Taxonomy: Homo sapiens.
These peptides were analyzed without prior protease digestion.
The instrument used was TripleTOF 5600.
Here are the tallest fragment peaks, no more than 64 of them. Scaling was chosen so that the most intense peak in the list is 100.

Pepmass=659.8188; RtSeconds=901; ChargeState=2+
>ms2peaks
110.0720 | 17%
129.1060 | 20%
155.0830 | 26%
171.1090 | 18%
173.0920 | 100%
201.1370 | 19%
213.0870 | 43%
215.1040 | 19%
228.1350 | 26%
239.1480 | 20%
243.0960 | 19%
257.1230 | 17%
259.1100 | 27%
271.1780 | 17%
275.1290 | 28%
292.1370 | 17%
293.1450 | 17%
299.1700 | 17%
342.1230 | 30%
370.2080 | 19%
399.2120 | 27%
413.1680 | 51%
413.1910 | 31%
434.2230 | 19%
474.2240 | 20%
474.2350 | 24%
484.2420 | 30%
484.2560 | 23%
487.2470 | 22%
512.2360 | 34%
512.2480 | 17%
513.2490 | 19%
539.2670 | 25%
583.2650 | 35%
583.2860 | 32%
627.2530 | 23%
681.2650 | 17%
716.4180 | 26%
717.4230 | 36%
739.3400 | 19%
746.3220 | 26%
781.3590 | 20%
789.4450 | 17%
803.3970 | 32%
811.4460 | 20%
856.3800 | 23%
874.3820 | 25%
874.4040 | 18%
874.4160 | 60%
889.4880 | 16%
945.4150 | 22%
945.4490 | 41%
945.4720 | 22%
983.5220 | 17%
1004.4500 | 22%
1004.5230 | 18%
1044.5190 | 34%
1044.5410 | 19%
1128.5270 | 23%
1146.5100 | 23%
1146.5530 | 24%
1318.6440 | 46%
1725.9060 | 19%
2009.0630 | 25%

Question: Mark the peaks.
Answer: 213.0870 -> b2, 342.1230 -> b3, 413.1680 -> b4, 512.2360 -> b5, 583.2650 -> b6, 746.3220 -> b7, 874.4040 -> b9, 945.4150 -> b10, 1044.5190 -> b11, 257.1230 -> y3-H2O, 856.3800 -> b9-H2O, 484.2420 -> a5

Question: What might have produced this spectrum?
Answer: PDEAVAYGAAVQAG
Match confidence: very high, 99%

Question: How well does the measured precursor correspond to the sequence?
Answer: The calculated value is m/z 659.8173, and the resulting error is +2.2 ppm.

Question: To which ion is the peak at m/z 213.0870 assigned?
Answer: m/z: 213.0870 | Ion: b2 | Description: the first 2 residues (PD), charge 1+

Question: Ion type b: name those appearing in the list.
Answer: b2, b3, b4, b5, b6, b7, b9, b10 and b11.

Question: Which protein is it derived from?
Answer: Endoplasmic reticulum chaperone BiP (HSPA5, P11021), residues 390 to 403.